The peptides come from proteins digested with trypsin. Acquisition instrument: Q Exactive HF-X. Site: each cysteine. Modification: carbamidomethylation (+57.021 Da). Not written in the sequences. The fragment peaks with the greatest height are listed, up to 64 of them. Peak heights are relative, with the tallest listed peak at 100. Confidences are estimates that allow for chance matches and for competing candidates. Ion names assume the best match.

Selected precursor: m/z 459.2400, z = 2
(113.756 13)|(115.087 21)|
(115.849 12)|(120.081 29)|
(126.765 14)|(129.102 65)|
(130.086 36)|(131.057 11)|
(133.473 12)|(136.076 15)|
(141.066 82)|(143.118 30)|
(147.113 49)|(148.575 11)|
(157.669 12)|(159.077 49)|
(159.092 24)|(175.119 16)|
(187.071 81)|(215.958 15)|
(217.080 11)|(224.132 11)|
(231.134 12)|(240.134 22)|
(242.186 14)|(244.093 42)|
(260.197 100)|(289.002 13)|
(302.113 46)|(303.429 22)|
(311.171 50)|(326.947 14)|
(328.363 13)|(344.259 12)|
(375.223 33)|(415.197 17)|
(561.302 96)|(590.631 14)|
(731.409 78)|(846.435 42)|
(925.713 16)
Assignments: y1-H2O at 129.102, y1-NH3 at 130.086, y1 at 147.113, a2 at 159.077, W immonium at 159.092, b2 at 187.071, y2-H2O at 242.186, b3 at 244.093, y2 at 260.197, internal WD at 302.113, y3 at 375.223, internal LWD at 415.197, y4 at 561.302, y6 at 731.409, y7 at 846.435
Proposed peptides:
  ADGLWDLK [99%]
Modified residues: none; Chemical formula: C42H64N10O13; Precursor mass error: +0.0 ppm; Cleavages seen: 7 of 7; Precursor neutral mass: 916.465 Da